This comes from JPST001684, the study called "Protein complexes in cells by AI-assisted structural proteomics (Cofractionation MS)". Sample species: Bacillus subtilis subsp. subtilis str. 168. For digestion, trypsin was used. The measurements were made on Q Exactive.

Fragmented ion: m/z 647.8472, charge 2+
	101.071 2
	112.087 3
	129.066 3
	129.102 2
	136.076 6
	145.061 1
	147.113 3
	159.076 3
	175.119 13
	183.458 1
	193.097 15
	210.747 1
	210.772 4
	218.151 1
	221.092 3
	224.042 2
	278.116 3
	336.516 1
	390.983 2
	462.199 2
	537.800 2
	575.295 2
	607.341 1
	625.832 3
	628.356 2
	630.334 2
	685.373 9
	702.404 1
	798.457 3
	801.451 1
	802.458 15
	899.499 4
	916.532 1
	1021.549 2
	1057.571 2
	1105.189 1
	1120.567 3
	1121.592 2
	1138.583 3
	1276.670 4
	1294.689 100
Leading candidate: GYGTTLGNSLRR (prob. 90%)
Chemical formula: C54H91N19O18
Calculated monoisotopic mass: 1293.6789 Da
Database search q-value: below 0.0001
Taxon: Bacillus subtilis
Neutral mass: 1293.680 Da
Assignments: [(112.087, "imm. R-NH3"), (136.076, "imm. Y"), (175.119, "y1"), (193.097, "a2"), (221.092, "b2"), (278.116, "b3"), (462.199, "b5-H2O"), (537.800, "y10++"), (628.356, "y5-NH3"), (685.373, "y6-NH3"), (702.404, "y6"), (798.457, "y7-NH3"), (899.499, "y8-NH3"), (916.532, "y8"), (1057.571, "y10-NH3"), (1120.567, "b11"), (1294.689, "prec")]